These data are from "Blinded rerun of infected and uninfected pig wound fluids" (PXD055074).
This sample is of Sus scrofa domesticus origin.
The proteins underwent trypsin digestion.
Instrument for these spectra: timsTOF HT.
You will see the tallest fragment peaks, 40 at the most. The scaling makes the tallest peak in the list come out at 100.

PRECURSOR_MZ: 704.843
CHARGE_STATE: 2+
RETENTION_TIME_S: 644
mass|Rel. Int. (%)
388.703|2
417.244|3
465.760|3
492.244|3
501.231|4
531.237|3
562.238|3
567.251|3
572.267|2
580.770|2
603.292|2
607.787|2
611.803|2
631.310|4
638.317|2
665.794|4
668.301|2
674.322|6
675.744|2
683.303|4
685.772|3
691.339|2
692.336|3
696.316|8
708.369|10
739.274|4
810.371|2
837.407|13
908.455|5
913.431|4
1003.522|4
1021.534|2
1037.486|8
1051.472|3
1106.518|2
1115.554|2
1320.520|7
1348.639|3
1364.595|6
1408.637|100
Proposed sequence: EGGGSLAEYQAKAQ
Est. probability: 90%
Modifications: none
Theoretical neutral mass: 1407.6630 Da
Matched intensity: 26%
Bonds covered: 6 of 13
Observed mass: 1407.671 Da
Peptide ends: one end was not made by the enzyme
Stretches of unproven order: E1-G2, G3-S5, Y9-Q10, A11-Q14
Explained peaks:
  417.244 y4
  708.369 y6
  837.407 y7
  908.455 y8
  1021.534 y9
  611.803 y12++
  501.231 b6
  572.267 b7
  691.339 y6-NH3
  1003.522 y9-H2O
  603.292 y12-NH3++
  631.310 y13-H2O++
  683.303 b8-H2O
  696.316 prec-NH3++